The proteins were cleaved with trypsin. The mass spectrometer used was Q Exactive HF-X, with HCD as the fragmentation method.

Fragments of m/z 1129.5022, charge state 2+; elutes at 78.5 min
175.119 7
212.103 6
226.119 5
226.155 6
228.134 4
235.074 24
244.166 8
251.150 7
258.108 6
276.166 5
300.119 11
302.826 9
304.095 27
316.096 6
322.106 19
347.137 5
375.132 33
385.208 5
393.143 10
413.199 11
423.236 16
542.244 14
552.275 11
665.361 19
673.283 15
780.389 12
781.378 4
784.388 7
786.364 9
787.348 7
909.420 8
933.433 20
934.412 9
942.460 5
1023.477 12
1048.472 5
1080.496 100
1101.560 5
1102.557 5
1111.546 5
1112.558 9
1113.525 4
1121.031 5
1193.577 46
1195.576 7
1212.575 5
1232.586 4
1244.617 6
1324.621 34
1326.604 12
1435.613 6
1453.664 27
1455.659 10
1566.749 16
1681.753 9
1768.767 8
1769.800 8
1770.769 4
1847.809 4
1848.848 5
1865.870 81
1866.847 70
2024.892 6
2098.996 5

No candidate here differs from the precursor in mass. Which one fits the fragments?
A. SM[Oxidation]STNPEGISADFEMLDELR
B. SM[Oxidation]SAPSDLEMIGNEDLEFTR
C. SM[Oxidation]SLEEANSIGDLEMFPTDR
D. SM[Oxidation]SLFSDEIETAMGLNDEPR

Option B. Matched b and y fragment ions: 3 for A, 19 for B, 4 for C and 3 for D.

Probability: 99%
Peak annotations: 175.119 [y1+]; 235.074 [b2+]; 258.108 [b3-CH4SO+]; 276.166 [y2+]; 300.119 [int. PSD]; 304.095 [b3-H2O+]; 322.106 [b3+]; 375.132 [b4-H2O+]; 393.143 [b4+]; 423.236 [y3+]; 542.244 [int. PSDLE]; 552.275 [y4+]; 665.361 [y5+]; 673.283 [int. PSDLEM]; 780.389 [y6+]; 909.420 [y7+]; 933.433 [y16++]; 1023.477 [y8+]; 1080.496 [y9+]; 1193.577 [y10+]; 1324.621 [y11+]; 1453.664 [y12+]; 1566.749 [y13+]; 1681.753 [y14+]; 1848.848 [y16-NH3+]; 1865.870 [y16+]